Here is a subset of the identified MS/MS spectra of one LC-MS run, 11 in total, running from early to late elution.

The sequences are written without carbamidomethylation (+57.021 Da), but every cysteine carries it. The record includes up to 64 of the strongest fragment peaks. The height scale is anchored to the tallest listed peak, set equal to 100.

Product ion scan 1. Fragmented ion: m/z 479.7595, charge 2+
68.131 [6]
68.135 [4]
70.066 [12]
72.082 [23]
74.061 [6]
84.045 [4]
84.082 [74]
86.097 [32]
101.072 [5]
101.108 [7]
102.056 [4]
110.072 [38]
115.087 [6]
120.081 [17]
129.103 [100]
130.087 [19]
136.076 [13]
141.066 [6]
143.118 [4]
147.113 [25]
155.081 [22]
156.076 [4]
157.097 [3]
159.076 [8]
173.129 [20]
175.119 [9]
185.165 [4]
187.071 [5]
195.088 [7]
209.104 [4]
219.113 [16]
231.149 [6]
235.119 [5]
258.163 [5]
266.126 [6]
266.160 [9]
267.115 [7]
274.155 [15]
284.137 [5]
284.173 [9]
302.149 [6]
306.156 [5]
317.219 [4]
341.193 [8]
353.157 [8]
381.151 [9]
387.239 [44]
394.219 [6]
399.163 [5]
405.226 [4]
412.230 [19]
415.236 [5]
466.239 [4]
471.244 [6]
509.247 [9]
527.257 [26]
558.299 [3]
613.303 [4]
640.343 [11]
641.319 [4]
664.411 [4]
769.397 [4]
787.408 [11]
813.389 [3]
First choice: (+43.01)-KFLDAGHK, probability 99%
Monoisotopic mass: 957.5032 Da; Bonds covered: 7 of 7
Fragment annotation: Imm-K-NH3 = 84.082, Imm-L/I = 86.097, Imm-K = 101.108, Imm-H = 110.072, Imm-F = 120.081, y1-H2O = 129.103, y1-NH3 = 130.087, y1 = 147.113, int(AGH) = 266.126, y2-H2O = 266.160, y2 = 284.173, b2-NH3 = 302.149, y3 = 341.193, int(DAGH) = 381.151, y4-H2O = 394.219, y4 = 412.230, b3-NH3 = 415.236, precursor-NH3²⁺ = 471.244, y5-H2O = 509.247, y5 = 527.257, y6 = 640.343, y7-H2O = 769.397, y7 = 787.408

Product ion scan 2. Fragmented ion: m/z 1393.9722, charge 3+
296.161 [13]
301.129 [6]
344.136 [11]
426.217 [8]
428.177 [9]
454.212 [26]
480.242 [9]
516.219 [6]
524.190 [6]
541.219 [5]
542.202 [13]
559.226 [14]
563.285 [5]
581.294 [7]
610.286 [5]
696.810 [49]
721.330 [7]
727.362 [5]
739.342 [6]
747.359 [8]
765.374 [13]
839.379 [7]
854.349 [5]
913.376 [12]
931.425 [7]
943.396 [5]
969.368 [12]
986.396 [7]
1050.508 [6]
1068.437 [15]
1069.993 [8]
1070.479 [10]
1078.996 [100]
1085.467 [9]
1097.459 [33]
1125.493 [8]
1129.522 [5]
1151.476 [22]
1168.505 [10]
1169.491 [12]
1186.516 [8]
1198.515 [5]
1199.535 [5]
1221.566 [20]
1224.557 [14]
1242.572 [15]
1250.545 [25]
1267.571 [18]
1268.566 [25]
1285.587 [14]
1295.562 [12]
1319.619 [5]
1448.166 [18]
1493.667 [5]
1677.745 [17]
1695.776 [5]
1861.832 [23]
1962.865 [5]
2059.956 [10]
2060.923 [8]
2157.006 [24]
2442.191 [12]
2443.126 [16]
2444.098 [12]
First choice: (+43.01)-HYTNPSQDVTVPCPVPSTPPTPSPSTPPTPSPSCCHPR, probability 99%
Monoisotopic mass: 4178.8884 Da; Bonds covered: 20 of 37
Fragment annotation: int(TPP) = 296.161, b2 = 344.136, int(PSQD) = 428.177, int(VPCP) = 454.212, int(PSTPP) = 480.242, b4-H2O = 541.219, b4-NH3 = 542.202, b4 = 559.226, int(PSTPPT) = 581.294, y12²⁺ = 696.810, y15²⁺ = 839.379, b7-NH3 = 854.349, y7 = 913.376, y17²⁺ = 931.425, b8-NH3 = 969.368, b8 = 986.396, b9-NH3 = 1068.437, y20-H2O²⁺ = 1069.993, y20-NH3²⁺ = 1070.479, y20²⁺ = 1078.996, b9 = 1085.467, y9 = 1097.459, y21²⁺ = 1129.522, b10-H2O = 1168.505, b10-NH3 = 1169.491, b10 = 1186.516, y10 = 1198.515, y23²⁺ = 1221.566, b11-H2O = 1267.571, b11-NH3 = 1268.566, b11 = 1285.587, y11 = 1295.562, y25²⁺ = 1319.619, y27²⁺ = 1448.166, y13 = 1493.667, y15 = 1677.745, y17 = 1861.832, y18 = 1962.865, y19 = 2059.956, y20 = 2157.006

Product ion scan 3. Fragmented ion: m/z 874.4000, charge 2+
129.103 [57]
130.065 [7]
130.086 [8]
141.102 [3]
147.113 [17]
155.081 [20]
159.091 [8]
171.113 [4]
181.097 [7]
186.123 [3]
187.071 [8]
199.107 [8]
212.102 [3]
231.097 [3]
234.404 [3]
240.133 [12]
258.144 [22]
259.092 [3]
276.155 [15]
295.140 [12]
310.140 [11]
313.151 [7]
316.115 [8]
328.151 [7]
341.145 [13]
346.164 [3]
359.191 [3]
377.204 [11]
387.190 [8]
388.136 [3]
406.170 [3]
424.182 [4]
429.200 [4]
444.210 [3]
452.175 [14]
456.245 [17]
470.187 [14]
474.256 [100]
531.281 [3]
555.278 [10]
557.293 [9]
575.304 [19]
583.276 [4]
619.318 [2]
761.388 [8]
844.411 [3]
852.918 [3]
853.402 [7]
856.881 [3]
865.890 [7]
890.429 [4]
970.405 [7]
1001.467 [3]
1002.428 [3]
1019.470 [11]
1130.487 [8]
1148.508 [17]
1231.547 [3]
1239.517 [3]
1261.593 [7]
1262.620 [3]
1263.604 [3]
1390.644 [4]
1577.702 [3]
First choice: (+43.01)-KGEELEEEWTPTEK, probability 90%
Monoisotopic mass: 1746.7948 Da; Bonds covered: 11 of 13
Fragment annotation: y1-H2O = 129.103, y1-NH3 = 130.086, y1 = 147.113, Imm-W = 159.091, int(TP-CO) = 171.113, int(TP-H2O) = 181.097, int(GE) = 187.071, int(TP) = 199.107, b2-NH3 = 212.102, int(TE) = 231.097, y2-H2O = 258.144, int(EE) = 259.092, y2 = 276.155, int(PTE-H2O) = 310.140, int(GEE) = 316.115, int(PTE) = 328.151, b3-NH3 = 341.145, y3-H2O = 359.191, y3 = 377.204, int(EEE) = 388.136, int(GEEL) = 429.200, y4-H2O = 456.245, b4-NH3 = 470.187, y4 = 474.256, y5-H2O = 557.293, y5 = 575.304, b5-NH3 = 583.276, y6 = 761.388, precursor-NH3²⁺ = 865.890, y7 = 890.429, b8-NH3 = 970.405, y8-H2O = 1001.467, y8 = 1019.470, y9 = 1148.508, y10 = 1261.593, y11 = 1390.644

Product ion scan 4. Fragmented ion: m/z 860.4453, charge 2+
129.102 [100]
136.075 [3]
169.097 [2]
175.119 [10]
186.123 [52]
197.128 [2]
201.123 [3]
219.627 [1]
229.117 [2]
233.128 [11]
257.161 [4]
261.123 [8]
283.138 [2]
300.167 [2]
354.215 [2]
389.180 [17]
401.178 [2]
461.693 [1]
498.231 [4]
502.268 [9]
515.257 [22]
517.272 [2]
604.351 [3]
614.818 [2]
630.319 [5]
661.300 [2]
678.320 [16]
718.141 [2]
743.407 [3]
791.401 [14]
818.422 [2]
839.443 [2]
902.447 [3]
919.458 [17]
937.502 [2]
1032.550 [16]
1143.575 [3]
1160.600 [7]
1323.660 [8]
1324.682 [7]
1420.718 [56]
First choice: (+43.01)-AGKPYQLQIYPNER, probability 99%
Monoisotopic mass: 1718.8740 Da; Bonds covered: 9 of 13
Fragment annotation: Imm-Y = 136.075, y1 = 175.119, int(GK) = 186.123, int(PY-CO) = 233.128, int(PY) = 261.123, b3-NH3 = 283.138, b3 = 300.167, int(PYQ) = 389.180, y3-NH3 = 401.178, y4-NH3 = 498.231, int(PYQL) = 502.268, y4 = 515.257, int(KPYQ) = 517.272, int(PYQLQ) = 630.319, y5-NH3 = 661.300, y5 = 678.320, int(PYQLQI) = 743.407, y6 = 791.401, y7-NH3 = 902.447, y7 = 919.458, y8 = 1032.550, y9-NH3 = 1143.575, y9 = 1160.600, y10 = 1323.660, y11 = 1420.718

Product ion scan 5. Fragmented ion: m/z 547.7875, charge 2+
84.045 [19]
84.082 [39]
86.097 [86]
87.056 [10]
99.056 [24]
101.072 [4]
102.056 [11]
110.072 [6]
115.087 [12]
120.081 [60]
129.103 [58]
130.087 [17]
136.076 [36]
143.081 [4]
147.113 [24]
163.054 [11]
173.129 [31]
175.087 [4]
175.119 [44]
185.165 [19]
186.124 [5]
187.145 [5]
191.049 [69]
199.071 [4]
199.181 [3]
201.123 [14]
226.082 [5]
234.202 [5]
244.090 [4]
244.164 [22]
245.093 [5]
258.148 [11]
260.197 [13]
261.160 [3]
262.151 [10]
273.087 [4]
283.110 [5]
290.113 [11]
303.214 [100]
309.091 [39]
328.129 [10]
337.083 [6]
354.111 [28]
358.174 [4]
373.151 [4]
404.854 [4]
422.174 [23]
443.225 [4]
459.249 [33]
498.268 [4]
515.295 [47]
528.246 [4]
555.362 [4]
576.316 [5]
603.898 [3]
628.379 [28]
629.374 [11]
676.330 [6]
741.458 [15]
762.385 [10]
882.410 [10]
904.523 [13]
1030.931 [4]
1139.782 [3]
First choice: (+43.01)-M(+15.99)YLLPDRK, probability 99%
Monoisotopic mass: 1093.5590 Da; Bonds covered: 6 of 7
Fragment annotation: Imm-K-NH3 = 84.082, Imm-L/I = 86.097, y1-H2O = 129.103, y1-NH3 = 130.087, Imm-Y = 136.076, y1 = 147.113, a1 = 163.054, b1 = 191.049, y4²⁺ = 258.148, b2-CH4SO = 290.113, y2 = 303.214, b2 = 354.111, y4-NH3 = 498.268, y4 = 515.295, y5 = 628.379, y6 = 741.458, y7 = 904.523

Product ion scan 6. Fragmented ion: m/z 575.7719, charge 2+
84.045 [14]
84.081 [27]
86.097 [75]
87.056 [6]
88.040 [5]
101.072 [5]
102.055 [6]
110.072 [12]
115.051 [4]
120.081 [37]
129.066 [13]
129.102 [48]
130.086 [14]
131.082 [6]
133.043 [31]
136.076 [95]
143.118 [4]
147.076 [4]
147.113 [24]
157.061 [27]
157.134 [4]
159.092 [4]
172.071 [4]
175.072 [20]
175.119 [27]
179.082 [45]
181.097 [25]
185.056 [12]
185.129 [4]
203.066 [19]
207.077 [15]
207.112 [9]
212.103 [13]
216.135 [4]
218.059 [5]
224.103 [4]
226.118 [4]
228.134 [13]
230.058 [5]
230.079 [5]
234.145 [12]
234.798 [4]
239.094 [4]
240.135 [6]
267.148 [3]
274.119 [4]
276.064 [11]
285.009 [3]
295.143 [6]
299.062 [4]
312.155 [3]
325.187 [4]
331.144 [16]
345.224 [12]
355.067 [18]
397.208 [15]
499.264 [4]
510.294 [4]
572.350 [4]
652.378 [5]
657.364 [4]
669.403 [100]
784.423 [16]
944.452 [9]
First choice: (+43.01)-YCDPNLGLR, probability 98%
Monoisotopic mass: 1149.5237 Da; Bonds covered: 6 of 8
Fragment annotation: Imm-L/I = 86.097, Imm-N = 87.056, Imm-D = 88.040, Imm-C(cam) = 133.043, Imm-Y = 136.076, y1 = 175.119, a1 = 179.082, b1 = 207.077, int(PN) = 212.103, int(NL) = 228.134, int(CD) = 276.064, int(PNL) = 325.187, y3 = 345.224, y5 = 572.350, y6-NH3 = 652.378, y6 = 669.403, y7 = 784.423, y8 = 944.452

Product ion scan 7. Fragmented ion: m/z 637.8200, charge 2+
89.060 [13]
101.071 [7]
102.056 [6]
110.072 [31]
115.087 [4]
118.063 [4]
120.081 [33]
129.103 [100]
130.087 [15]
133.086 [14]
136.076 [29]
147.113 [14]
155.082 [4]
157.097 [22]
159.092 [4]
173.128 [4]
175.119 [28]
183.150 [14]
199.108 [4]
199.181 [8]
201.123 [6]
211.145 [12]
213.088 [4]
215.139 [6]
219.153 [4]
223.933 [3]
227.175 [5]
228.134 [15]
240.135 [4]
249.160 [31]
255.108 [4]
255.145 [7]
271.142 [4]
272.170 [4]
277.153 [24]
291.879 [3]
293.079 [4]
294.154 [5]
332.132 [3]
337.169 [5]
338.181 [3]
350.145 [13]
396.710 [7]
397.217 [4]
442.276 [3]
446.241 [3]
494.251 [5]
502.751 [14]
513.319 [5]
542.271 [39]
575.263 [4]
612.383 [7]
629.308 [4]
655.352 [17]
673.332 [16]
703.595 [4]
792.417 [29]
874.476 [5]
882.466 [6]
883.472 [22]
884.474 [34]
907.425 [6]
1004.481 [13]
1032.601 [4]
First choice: (+43.01)-INPDHIGFYR, probability 99%
Monoisotopic mass: 1273.6204 Da; Bonds covered: 8 of 9
Fragment annotation: Imm-H = 110.072, Imm-F = 120.081, a1 = 129.103, Imm-Y = 136.076, b1 = 157.097, y1 = 175.119, int(PD) = 213.088, b2 = 271.142, y2 = 338.181, int(PDH) = 350.145, y6²⁺ = 396.710, y8²⁺ = 502.751, y4 = 542.271, precursor-NH3²⁺ = 629.308, y5 = 655.352, y6 = 792.417, y7 = 907.425, y8 = 1004.481

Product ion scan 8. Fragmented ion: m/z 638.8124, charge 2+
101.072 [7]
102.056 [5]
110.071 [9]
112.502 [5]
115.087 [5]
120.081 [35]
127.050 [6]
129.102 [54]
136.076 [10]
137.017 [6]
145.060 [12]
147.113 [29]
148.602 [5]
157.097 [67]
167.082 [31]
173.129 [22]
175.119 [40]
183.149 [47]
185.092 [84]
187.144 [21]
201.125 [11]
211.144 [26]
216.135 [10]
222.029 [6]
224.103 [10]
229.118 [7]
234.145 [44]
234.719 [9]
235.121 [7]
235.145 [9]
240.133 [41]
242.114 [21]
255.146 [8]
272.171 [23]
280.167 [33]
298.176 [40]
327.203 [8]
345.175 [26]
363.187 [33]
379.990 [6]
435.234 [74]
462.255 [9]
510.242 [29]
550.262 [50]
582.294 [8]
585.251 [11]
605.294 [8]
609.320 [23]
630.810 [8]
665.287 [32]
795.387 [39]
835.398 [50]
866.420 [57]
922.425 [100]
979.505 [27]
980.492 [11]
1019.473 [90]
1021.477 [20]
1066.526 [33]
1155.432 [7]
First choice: (+43.01)-TLPSGLDDYPR, probability 99%
Monoisotopic mass: 1275.6095 Da; Bonds covered: 9 of 10
Fragment annotation: Imm-Y = 136.076, b1 = 145.060, y1 = 175.119, int(PSG-H2O) = 224.103, b2-H2O = 240.133, int(PSG) = 242.114, y2-NH3 = 255.146, y2 = 272.171, int(LPS-H2O) = 280.167, int(LPS) = 298.176, a3 = 327.203, y3 = 435.234, y9²⁺ = 510.242, y4 = 550.262, int(PSGLDD) = 585.251, y5 = 665.287, y7 = 835.398, y8 = 922.425, y9 = 1019.473

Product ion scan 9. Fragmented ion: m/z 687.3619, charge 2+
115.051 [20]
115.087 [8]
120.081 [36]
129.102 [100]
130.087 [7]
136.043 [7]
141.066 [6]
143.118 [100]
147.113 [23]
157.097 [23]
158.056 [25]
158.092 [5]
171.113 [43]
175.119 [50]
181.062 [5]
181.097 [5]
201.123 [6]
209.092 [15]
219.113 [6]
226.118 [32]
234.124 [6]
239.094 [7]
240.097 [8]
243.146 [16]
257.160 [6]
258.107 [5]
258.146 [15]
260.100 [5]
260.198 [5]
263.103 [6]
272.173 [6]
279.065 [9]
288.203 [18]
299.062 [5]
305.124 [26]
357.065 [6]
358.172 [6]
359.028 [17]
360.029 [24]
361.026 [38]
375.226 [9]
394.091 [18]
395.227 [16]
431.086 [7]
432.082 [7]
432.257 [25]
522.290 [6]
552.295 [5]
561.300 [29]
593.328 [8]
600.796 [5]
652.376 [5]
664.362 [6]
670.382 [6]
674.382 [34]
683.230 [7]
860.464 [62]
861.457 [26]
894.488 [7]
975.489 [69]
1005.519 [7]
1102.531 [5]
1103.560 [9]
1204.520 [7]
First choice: (+43.01)-INKDWLEGTVR, probability 99%
Monoisotopic mass: 1372.7099 Da; Bonds covered: 8 of 10
Fragment annotation: a1 = 129.102, b1 = 157.097, y1-NH3 = 158.092, y1 = 175.119, a2 = 243.146, y2-NH3 = 257.160, int(GTV) = 258.146, int(NKD) = 358.172, y4 = 432.257, y9²⁺ = 552.295, y5 = 561.300, y6 = 674.382, y7 = 860.464, y8 = 975.489

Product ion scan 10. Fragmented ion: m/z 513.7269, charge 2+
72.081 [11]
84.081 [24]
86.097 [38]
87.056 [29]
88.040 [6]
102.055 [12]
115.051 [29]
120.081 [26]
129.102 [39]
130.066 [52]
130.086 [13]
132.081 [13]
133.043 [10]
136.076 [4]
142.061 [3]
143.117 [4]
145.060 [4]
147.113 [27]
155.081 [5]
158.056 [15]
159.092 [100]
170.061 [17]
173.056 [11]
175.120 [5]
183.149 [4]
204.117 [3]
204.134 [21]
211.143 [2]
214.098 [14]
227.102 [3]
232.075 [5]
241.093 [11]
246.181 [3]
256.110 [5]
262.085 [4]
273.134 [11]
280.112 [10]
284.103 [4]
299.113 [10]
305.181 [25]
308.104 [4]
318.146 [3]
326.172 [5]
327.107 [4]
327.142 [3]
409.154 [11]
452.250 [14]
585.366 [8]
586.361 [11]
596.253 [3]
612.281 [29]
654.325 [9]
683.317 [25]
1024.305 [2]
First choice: (+43.01)-NWACFTGK, probability 99%
Monoisotopic mass: 1025.4389 Da; Bonds covered: 7 of 7
Fragment annotation: Imm-K-NH3 = 84.081, Imm-N = 87.056, Imm-F = 120.081, y1-H2O = 129.102, y1-NH3 = 130.086, Imm-C(cam) = 133.043, y1 = 147.113, b1 = 158.056, Imm-W = 159.092, y2 = 204.134, y3 = 305.181, b2-NH3 = 327.107, int(CFT) = 409.154, y4 = 452.250, y5 = 612.281, y6 = 683.317

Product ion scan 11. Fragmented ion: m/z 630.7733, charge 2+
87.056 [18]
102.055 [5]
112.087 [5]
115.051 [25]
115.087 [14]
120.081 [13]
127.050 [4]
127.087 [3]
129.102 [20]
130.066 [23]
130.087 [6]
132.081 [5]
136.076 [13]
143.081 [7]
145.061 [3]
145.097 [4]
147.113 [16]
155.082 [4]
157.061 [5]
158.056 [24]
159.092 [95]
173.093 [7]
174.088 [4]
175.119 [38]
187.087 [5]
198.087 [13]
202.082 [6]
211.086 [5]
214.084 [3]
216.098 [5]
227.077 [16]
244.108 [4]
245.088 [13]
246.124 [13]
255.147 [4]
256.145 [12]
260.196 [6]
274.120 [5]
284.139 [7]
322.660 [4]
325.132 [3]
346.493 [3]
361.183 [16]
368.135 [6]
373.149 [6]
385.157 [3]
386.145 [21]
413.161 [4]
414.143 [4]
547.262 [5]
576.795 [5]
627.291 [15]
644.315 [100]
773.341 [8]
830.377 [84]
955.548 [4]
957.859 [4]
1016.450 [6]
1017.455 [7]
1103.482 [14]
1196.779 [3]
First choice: (+43.01)-NSWGEPWGER, probability 99%
Monoisotopic mass: 1259.5319 Da; Bonds covered: 7 of 9
Fragment annotation: Imm-N = 87.056, Imm-E = 102.055, Imm-R-NH3 = 112.087, b1 = 158.056, Imm-W = 159.092, y1 = 175.119, b2-H2O = 227.077, int(WG) = 244.108, b2 = 245.088, int(SW-CO) = 246.124, int(PW-CO) = 256.145, int(SW) = 274.120, int(PW) = 284.139, y5²⁺ = 322.660, y3 = 361.183, int(WGE) = 373.149, b3-H2O = 413.161, b3-NH3 = 414.143, y4 = 547.262, y5-NH3 = 627.291, y5 = 644.315, y7 = 830.377, y8 = 1016.450, y8+i = 1017.455, y9 = 1103.482

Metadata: Source species: Homo sapiens. Sample conditions: material: lung tissue; clinical group: lung squamous cell carcinoma tumor; method: label-free LC-MS/MS, Q Exactive, basic reversed-phase fractionation; fraction: bRPLC fraction 07. The protease here was trypsin. Fragmented using HCD.